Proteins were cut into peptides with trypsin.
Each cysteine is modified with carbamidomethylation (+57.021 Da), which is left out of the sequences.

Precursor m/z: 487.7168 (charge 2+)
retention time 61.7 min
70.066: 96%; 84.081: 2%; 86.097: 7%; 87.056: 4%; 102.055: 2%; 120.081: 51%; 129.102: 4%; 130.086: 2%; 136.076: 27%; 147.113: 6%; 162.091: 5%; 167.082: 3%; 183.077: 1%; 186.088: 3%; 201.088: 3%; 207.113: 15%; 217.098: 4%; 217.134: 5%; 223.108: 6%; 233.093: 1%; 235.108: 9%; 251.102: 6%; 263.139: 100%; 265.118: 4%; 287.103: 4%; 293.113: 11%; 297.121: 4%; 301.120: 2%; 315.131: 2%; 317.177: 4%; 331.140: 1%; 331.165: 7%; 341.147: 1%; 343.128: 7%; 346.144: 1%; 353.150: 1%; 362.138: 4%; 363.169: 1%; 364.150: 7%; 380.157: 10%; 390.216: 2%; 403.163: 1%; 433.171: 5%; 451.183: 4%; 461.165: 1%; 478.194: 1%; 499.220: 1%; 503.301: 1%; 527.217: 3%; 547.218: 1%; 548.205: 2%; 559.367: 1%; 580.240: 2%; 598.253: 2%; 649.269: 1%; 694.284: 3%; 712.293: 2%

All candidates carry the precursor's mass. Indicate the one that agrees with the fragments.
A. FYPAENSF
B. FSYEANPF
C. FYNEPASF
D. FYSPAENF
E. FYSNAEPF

Option B: FSYEANPF. b and y ions matched: 0 for A, 5 for B, 0 for C, 0 for D and 2 for E.

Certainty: probable
Peak assignments: y2 (263.14), immonium P (70.07), immonium F (120.08), immonium Y (136.08), a2 (207.11), internal YE (293.11), b3-H2O (380.16), b2 (235.11), internal YEA (364.15), internal SY-CO (223.11), internal SY (251.10), internal SYEA (451.18), internal EAN-H2O (297.12), immonium N (87.06), internal YE-CO (265.12), b2-H2O (217.10), b4 (527.22), internal AN (186.09), internal EA (201.09), b6-H2O (694.28), internal EAN (315.13), b6 (712.29), immonium E (102.06), b5-H2O (580.24), b5 (598.25), a4 (499.22), internal YEAN (478.19), internal SY-H2O (233.09), internal EA-H2O (183.08)